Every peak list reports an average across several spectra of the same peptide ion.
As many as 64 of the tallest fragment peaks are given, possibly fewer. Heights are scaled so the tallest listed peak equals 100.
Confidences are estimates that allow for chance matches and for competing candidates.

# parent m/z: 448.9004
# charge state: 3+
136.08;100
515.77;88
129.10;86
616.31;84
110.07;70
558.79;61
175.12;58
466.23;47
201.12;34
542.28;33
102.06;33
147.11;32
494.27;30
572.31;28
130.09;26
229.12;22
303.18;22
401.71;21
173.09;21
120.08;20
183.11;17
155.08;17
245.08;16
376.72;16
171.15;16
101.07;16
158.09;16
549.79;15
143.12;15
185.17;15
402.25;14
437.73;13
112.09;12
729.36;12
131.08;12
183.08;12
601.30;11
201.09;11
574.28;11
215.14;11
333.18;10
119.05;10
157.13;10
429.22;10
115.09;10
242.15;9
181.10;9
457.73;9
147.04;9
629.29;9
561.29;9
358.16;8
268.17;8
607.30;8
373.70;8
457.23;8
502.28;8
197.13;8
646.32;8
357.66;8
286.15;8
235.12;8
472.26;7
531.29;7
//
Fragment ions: 175.12 is y1; 373.70 is y6^2; 437.73 is y7^2; 494.27 is y8^2; 558.79 is y9^2; 616.31 is y10^2; 229.12 is b2; 358.16 is b3; 158.09 is y1-17; 472.26 is y4-17; 601.30 is y5-17; 729.36 is y6-17; 429.22 is y7-17^2; 549.79 is y9-18^2; 607.30 is y10-18^2; 201.12 is a2; 101.07 is Q immonium; 102.06 is E immonium; 112.09 is R-17 immonium
Match: LDELQQEASRR 99%
Theoretical neutral mass: 1343.6793 Da
Order not shown by the fragments: Q6-R10

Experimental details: The sample was obtained from Escherichia coli. Fragmentation technique: HCD.